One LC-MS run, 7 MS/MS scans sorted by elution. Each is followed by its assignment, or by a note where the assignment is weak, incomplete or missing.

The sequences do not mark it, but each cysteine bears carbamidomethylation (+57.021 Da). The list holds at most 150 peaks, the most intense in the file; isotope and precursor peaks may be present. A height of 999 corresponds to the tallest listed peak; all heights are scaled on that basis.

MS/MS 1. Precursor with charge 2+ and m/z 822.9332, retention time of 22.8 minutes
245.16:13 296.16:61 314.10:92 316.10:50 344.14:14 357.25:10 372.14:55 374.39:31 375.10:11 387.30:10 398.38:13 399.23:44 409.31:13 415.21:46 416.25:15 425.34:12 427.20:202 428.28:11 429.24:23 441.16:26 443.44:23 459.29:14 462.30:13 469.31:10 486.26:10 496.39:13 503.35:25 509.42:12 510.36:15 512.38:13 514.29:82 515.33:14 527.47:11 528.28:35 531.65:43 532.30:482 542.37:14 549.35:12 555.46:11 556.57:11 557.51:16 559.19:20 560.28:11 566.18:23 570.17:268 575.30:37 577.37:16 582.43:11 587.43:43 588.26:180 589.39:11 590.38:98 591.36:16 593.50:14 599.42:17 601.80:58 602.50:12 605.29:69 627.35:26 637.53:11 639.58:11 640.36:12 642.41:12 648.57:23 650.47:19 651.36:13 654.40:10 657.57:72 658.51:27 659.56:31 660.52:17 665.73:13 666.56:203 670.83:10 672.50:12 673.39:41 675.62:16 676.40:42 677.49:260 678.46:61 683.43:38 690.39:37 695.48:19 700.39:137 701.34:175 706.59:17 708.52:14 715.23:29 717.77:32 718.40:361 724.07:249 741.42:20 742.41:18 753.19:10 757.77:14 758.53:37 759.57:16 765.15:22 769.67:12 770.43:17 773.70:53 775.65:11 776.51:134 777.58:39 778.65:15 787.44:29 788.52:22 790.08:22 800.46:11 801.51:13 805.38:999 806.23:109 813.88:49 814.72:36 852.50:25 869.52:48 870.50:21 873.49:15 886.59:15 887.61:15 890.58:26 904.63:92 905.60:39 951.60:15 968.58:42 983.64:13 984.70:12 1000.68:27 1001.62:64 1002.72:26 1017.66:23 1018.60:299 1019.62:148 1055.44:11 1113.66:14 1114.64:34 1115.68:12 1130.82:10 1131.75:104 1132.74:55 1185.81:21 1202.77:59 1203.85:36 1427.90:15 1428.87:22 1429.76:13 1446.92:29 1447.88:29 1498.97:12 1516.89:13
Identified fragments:
mz,ion
1018.60,y9
677.49,y6
724.07,y13^2
666.56,y12^2
1019.62,y9 iso1
776.51,y7
1131.75,y10
590.38,y5
314.10,b3
904.63,y8
514.29,b5
1001.62,y9-17
296.16,b3-18
678.46,y6 iso1
1202.77,y11
1132.74,y10 iso1
869.52,b8
415.21,a4
968.58,b9
777.58,y7 iso1
905.60,y8 iso1
758.53,y7-18
1203.85,y11 iso1
374.39,y3
1446.92,y13
1447.88,y13 iso1
1000.68,y9-18
627.35,b6
1002.72,y9-17 iso1
503.35,y4
852.50,b8-17
1428.87,y13-18
870.50,b8 iso1
591.36,y5 iso1
759.57,y7-18 iso1
515.33,b5 iso1
Interpretation: VVDEAINQVSSQ[Deamidated]RAK
Chance of being right: 98%
Molecular formula: C68H117N21O26
Mass error: +2.4 ppm
Source protein: Flagellin (hag, P02968)

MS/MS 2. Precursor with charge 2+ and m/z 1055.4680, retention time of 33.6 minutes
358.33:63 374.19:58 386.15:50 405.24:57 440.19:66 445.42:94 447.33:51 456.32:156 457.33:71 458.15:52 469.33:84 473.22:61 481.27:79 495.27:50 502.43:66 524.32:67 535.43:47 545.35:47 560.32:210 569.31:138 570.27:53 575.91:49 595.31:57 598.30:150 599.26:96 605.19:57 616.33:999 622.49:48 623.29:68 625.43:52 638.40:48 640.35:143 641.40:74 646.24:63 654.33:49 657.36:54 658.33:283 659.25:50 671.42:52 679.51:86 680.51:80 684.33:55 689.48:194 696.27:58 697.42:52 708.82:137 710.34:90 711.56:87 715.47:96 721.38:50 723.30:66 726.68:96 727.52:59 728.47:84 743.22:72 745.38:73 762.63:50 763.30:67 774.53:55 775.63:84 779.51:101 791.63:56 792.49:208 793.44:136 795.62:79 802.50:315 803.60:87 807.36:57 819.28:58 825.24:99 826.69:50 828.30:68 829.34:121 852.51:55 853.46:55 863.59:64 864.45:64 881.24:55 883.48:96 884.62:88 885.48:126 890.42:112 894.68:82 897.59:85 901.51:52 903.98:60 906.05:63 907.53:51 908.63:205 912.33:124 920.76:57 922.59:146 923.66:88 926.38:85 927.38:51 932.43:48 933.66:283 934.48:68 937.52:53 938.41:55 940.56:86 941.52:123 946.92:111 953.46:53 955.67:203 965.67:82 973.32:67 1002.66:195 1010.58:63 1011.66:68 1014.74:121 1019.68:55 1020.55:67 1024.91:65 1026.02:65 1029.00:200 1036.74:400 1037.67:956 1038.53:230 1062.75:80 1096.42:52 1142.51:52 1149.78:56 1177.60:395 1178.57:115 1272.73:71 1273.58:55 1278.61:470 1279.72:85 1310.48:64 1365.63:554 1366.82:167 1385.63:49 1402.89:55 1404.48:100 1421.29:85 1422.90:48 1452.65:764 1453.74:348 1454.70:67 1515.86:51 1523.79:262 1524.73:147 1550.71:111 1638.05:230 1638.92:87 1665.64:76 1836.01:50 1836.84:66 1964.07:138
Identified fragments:
mz,ion
1452.65,y13
1365.63,y12
1278.61,y11
1177.60,y10
1453.74,y13 iso1
802.50,y7
933.66,y8
658.33,b7
1523.79,y14
1638.05,y15
560.32,y5
955.67,y18^2
689.48,y6
1366.82,y12 iso1
456.32,b5-17
1524.73,y14 iso1
640.35,b7-18
569.31,b6-18
1964.07,b19
1178.57,y10 iso1
1550.71,b15
1404.48,b14-17
883.48,y16^2
445.42,y4
803.60,y7 iso1
1638.92,y15 iso1
1279.72,y11 iso1
728.47,b8-17
1062.75,y9
1665.64,b16
745.38,b8
934.48,y8 iso1
1836.84,b18 iso1
473.22,b5
374.19,y3
671.42,y6-18
1836.01,b18
659.25,b7 iso1
Interpretation: AESGQNASSTDEMLEDAVQK
Chance of being right: 99%
Molecular formula: C83H136N24O38S
Mass error: +2.2 ppm
Source protein: Pyruvate kinase (pyk, P80885)
Specificity: one end was not made by the enzyme

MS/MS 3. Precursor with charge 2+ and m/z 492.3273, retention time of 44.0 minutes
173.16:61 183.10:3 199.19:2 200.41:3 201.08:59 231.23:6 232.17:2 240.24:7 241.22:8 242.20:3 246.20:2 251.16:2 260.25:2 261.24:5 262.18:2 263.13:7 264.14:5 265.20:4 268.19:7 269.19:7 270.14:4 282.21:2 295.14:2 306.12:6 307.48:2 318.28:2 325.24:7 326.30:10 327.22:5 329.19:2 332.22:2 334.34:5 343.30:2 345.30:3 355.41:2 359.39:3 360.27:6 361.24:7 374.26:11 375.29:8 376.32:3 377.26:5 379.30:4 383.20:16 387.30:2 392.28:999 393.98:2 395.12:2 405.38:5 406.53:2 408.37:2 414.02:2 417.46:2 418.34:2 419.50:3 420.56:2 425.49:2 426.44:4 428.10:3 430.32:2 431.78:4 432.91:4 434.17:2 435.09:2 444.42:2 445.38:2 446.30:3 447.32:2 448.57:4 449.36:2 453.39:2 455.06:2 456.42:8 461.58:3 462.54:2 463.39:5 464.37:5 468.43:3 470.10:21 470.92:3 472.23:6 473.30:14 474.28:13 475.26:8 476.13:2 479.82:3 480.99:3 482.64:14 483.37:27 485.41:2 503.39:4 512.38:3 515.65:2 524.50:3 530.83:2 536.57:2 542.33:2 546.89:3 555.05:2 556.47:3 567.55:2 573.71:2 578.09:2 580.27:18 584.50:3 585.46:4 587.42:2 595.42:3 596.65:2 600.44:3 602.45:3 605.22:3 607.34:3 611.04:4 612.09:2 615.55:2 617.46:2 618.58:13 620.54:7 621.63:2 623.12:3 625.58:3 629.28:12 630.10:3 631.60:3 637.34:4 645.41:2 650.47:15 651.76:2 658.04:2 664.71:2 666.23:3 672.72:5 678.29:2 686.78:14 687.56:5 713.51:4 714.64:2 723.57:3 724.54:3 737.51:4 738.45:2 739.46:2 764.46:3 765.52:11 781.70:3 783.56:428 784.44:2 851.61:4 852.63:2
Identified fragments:
mz,ion
392.28,y7^2
783.56,y7
173.16,a2
201.08,b2
483.37,precursor-18^2
784.44,y7 iso1
Interpretation: SIPTLLVLK
Chance of being right: 60%

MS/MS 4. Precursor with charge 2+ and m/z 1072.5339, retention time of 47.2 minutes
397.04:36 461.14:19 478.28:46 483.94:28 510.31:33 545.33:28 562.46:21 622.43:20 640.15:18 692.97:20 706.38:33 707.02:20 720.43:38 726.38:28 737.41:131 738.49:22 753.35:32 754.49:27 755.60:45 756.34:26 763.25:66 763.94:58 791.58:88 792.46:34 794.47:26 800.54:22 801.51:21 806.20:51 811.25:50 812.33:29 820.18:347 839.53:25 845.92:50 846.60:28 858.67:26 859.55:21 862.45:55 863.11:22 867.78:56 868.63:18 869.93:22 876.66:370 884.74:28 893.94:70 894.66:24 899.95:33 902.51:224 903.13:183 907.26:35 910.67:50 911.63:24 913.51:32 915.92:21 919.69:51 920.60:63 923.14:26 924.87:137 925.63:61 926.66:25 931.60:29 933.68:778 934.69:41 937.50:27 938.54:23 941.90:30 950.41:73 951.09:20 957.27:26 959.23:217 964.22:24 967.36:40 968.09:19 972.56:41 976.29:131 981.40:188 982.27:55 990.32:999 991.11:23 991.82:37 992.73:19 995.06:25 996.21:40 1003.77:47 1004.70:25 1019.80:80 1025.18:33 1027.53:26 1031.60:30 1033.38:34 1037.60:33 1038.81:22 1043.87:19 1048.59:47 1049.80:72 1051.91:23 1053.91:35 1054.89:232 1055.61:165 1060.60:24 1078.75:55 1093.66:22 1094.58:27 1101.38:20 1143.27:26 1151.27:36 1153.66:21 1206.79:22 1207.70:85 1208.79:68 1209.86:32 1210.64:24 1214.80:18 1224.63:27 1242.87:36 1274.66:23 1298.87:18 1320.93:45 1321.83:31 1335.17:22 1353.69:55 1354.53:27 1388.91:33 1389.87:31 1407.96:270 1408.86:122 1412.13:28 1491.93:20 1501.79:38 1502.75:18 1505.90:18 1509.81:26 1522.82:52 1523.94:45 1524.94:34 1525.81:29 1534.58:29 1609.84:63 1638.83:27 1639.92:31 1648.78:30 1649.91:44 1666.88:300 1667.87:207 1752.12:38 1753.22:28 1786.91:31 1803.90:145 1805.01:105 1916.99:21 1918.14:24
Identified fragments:
mz,ion
990.32,b18^2
933.68,b17^2
876.66,b16^2
820.18,b15^2
1666.88,y15
1407.96,y12
902.51,y7-18 or y16^2
959.23,y17^2
1667.87,y15 iso1
1803.90,y16
737.41,b7
1408.86,y12 iso1
1805.01,y16 iso1
791.58,y6
1207.70,y10
1208.79,y10 iso1
1609.84,y14
1353.69,b13
1522.82,y13
1048.59,b10-18
478.28,b4
1523.94,y13 iso1
720.43,b7-17
792.46,y6 iso1
1786.91,y16-17
1639.92,b15 iso1
937.50,b9
1224.63,b12
1638.83,b15
1354.53,b13 iso1
1509.81,b14
1918.14,y17 iso1
1060.60,y9-18
738.49,b7 iso1
1916.99,y17
1153.66,b11
622.43,b6
Interpretation: NIIHGSDSLESAEREINIF
Chance of being right: 99%
Molecular formula: C92H146N26O33
Mass error: -0.6 ppm
Source protein: Nucleoside diphosphate kinase (ndk, P31103)
Specificity: one end was not made by the enzyme

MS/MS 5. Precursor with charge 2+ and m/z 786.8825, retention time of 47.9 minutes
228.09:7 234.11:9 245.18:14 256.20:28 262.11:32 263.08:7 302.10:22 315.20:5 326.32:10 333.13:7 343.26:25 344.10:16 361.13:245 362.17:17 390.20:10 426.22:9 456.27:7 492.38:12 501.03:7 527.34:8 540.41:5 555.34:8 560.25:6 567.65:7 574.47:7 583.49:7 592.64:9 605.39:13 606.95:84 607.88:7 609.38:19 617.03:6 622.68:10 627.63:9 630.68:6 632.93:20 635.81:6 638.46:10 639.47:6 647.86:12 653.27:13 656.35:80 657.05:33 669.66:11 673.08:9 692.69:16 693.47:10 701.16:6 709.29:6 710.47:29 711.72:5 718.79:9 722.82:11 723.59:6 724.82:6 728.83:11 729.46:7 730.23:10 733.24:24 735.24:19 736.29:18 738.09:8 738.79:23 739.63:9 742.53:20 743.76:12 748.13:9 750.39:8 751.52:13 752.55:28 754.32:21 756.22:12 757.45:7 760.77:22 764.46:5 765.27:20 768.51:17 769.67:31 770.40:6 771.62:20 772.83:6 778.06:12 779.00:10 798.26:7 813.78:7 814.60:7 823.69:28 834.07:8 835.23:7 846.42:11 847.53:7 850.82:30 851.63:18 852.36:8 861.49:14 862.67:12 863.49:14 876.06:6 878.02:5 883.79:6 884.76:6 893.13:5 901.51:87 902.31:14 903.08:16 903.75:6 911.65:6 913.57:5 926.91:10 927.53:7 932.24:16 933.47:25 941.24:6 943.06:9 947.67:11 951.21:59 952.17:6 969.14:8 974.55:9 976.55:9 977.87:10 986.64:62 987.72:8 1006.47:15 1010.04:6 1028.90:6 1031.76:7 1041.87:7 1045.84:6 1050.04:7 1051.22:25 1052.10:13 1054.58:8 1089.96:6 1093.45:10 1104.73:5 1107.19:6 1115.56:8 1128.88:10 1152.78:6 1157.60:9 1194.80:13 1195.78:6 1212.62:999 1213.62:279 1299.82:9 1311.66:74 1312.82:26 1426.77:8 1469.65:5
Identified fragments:
mz,ion
1212.62,y10
1213.62,y10 iso1
361.13,b3
606.95,y10^2
656.35,y11^2
1311.66,y11
986.64,y8
262.11,b2
710.47,y6
823.69,y7
1312.82,y11 iso1
343.26,b3-18
733.24,b6-17
362.17,b3 iso1
987.72,y8 iso1
Interpretation: NFVPEYLTFDAEK
Chance of being right: 99%
Molecular formula: C74H105N15O23
Mass error: -0.2 ppm
Source protein: Small ribosomal subunit protein uS4 (rpsD, P21466)
Specificity: one end was not made by the enzyme

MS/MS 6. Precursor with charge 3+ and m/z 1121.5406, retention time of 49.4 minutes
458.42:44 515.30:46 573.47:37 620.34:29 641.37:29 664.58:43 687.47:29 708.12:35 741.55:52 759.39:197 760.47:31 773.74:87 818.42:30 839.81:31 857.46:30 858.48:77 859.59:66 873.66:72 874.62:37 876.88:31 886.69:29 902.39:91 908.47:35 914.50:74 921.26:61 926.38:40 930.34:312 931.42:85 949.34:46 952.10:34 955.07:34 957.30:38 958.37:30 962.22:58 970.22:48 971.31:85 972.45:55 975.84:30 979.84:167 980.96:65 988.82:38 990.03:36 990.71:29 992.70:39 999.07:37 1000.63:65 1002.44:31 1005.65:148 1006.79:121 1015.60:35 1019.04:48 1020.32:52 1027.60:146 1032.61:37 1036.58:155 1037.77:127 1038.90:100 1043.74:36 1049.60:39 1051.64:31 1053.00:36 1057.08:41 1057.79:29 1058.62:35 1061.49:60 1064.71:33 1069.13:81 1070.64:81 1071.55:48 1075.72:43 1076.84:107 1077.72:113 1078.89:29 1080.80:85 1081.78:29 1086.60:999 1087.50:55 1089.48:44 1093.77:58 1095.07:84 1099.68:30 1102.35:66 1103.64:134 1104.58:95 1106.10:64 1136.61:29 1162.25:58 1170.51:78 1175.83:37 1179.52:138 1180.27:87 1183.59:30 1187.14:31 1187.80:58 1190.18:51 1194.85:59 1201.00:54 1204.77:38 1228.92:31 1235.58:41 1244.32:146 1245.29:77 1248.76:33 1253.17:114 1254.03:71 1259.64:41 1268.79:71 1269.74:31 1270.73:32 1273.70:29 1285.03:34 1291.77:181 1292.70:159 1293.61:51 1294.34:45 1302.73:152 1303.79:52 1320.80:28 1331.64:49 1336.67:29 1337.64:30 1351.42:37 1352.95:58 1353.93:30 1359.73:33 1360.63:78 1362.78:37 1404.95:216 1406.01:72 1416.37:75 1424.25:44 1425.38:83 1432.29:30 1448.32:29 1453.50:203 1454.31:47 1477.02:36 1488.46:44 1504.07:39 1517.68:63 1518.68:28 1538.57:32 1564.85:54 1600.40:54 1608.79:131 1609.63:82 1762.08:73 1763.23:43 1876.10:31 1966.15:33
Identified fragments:
mz,ion
1086.60,y30-18^3
930.34,b17^2
1404.95,y13
1453.50,b27^2
759.39,y7 or b14^2
1291.77,y12
979.84,b18^2
1292.70,y12 iso1
1036.58,b19^2
1302.73,b24^2
1005.65,y9
1244.32,b23-18^2
1027.60,b19-18^2
1179.52,b22^2
1608.79,b30^2
1253.17,b23^2
1076.84,y10
971.31,b18-18^2
1069.13,y29^3
858.48,y8
1406.01,y13 iso1
1517.68,b14
1331.64,b12
458.42,y4
1204.77,y11
908.47,b9
1518.68,b14 iso1
Interpretation: SAIANAEHNYEMDAN[Deamidated]NLVISQAFVDEGPTLK
Chance of being right: 45%
Competing matches: SAIANAEHNYEMDANN[Deamidated]LVISQAFVDEGPTLK, 40%
Too few site-determining ions to place the modification firmly.
Source protein: Large ribosomal subunit protein uL22 (rplV, P42060)

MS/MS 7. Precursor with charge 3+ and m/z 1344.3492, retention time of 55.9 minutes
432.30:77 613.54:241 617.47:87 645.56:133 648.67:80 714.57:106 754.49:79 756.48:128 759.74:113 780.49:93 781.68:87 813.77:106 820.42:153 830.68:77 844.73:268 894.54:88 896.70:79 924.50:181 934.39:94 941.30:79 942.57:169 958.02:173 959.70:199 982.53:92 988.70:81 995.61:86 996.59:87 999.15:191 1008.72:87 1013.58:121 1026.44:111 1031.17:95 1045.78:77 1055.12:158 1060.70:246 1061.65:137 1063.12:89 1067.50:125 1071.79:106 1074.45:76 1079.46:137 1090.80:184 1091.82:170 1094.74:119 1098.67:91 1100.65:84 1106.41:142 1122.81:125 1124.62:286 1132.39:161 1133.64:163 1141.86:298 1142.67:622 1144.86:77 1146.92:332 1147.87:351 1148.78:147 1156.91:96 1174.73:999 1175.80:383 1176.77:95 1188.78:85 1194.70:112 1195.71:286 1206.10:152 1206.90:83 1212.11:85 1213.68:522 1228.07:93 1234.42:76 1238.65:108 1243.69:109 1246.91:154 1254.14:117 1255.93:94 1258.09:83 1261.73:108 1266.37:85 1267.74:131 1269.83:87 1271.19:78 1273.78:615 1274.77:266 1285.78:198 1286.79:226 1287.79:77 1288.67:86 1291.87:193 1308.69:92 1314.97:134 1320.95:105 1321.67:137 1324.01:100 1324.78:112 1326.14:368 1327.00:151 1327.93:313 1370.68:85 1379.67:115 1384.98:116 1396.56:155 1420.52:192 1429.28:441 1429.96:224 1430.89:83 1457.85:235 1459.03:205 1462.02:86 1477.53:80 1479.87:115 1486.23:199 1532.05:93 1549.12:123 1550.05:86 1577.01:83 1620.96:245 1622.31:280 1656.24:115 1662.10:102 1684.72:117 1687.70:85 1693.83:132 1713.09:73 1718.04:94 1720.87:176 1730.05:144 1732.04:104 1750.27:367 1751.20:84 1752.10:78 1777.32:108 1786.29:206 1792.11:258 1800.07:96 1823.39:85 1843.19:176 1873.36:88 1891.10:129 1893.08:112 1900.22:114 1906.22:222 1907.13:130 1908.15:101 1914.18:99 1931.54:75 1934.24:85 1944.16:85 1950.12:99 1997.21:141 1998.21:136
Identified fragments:
mz,ion
1174.73,y11
1273.78,y12
1429.28,b28^2
1175.80,y11 iso1
1141.86,b23^2
844.73,y8
1274.77,y12 iso1
1060.70,y10
1620.96,y15
1457.85,y14
1906.22,y18
1786.29,b35^2
1459.03,y14 iso1
959.70,y9
999.15,b20^2
1843.19,b36^2
942.57,y9-17
1132.39,y21^2
1206.10,b24^2
1061.65,y10 iso1
645.56,y6
1907.13,y18 iso1
1732.04,y16-18
1718.04,y31^2
995.61,b12
1462.02,y26^2
754.49,b16-18^2
896.70,b11
Interpretation: VIGVGGGGNNAVNRM[Oxidation]IENEVQ[Deamidated]GVEYIAVNTDAQALNLSK
Chance of being right: 30%
Competing matches: VIGVGGGGN[Deamidated]NAVNRM[Oxidation]IENEVQGVEYIAVNTDAQALNLSK, 10%; VIGVGGGGNNAVNRM[Oxidation]IEN[Deamidated]EVQGVEYIAVNTDAQALNLSK, 10%; VIGVGGGGNNAVNR[Deamidated]M[Oxidation]IENEVQGVEYIAVNTDAQALNLSK, 10%
Too few site-determining ions to place the modification firmly.

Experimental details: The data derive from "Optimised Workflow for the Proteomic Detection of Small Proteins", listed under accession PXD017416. The sample under study is from Bacillus subtilis subsp. subtilis str. 168. Conditions of this sample: strain: 168 trp+; material: cells (intracellular proteins); extract: Lys-C digest; method: LTQ Orbitrap Elite, CID. Dissociation method: CID. MS2 resolution: low (0.5 m/z tolerance).